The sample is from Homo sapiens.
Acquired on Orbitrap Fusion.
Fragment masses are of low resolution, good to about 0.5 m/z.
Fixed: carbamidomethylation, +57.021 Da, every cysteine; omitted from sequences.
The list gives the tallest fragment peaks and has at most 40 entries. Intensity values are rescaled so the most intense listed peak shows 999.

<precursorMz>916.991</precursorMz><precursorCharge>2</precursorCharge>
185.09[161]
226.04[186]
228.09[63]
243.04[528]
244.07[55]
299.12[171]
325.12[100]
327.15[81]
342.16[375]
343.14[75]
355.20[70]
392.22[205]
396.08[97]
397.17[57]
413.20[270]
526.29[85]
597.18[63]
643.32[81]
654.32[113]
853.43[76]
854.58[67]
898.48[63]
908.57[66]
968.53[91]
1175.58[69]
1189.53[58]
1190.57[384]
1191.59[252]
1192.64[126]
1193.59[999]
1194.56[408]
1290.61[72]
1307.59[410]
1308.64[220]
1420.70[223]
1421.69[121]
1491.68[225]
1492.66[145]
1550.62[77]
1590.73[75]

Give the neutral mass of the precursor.
(m/z − 1.00728) × 2 = 1831.967 Da.

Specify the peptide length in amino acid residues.
Peptide length = 16 residues.

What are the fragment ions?
185.09 (y1); 392.22 (y3); 654.32 (y5); 968.53 (y8); 1193.59 (y10); 597.18 (y10++); 1307.59 (y11); 1420.70 (y12); 1491.68 (y13); 1590.73 (y14); 243.04 (b2); 342.16 (b3); 413.20 (b4); 526.29 (b5); 1175.58 (y10-H2O); 1290.61 (y11-NH3); 226.04 (b2-NH3); 325.12 (b3-NH3); 396.08 (b4-NH3); 1194.56 (y10 isotope); 1421.69 (y12 isotope); 1492.66 (y13 isotope)

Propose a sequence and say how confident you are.
NQVALNPQNTVFDAK[Label:13C(6)15N(2)]R[Label:13C(6)15N(4)]
Assignment confidence: 99%
Also possible: none in contention

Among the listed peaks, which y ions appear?
y1, y3, y5, y8, y10, y11, y12, y13 and y14.

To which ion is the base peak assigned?
Peak m/z 1193.59 -> y10: the last 10 residues (PQNTVFDAKR), charge 1+.

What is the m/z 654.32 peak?
m/z 654.32 is labelled y5, which refers to the last 5 residues (FDAKR), charge 1+.